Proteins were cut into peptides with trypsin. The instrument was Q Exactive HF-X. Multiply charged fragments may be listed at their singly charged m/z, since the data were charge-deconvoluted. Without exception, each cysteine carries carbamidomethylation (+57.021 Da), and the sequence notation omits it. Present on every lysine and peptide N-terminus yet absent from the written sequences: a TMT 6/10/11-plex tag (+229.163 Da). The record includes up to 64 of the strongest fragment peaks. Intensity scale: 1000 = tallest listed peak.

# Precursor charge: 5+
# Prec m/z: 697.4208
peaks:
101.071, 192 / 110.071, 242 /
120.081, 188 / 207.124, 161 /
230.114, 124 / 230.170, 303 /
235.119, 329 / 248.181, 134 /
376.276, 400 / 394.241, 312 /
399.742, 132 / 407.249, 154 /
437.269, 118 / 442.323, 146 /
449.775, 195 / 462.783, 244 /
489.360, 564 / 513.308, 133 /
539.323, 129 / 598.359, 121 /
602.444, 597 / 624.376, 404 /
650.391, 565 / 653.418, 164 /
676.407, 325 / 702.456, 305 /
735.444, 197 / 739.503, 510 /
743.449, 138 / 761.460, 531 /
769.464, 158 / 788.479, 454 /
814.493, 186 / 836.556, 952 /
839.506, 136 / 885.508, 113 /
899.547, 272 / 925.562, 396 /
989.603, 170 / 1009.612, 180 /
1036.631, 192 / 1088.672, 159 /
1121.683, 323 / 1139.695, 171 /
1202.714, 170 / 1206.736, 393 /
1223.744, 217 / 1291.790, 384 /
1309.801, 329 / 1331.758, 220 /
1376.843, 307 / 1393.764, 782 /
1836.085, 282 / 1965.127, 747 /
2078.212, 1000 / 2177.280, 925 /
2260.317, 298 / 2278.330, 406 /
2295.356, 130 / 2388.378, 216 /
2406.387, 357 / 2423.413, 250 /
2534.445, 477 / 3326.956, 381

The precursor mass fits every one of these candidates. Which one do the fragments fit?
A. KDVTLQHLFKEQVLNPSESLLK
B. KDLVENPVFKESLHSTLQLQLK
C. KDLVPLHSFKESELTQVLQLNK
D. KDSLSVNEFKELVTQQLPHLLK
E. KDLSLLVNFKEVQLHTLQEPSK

D

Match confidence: 99%
Peak labels:
- imm(Q), 101.071
- imm(H), 110.071
- imm(F), 120.081
- int PH-CO, 207.124
- int TQ, 230.114
- intact tag, 230.170
- int PH, 235.119
- y1, 376.276
- y2, 489.360
- y3, 602.444
- b2, 702.456
- y4, 739.503
- y5, 836.556
- b5, 989.603
- b6, 1088.672
- b7, 1202.714
- b8, 1331.758
- b10, 1836.085
- b11, 1965.127
- b12, 2078.212
- b13, 2177.280
- b14-H2O, 2260.317
- b14, 2278.330
- b15-H2O, 2388.378
- b15, 2406.387
- b16, 2534.445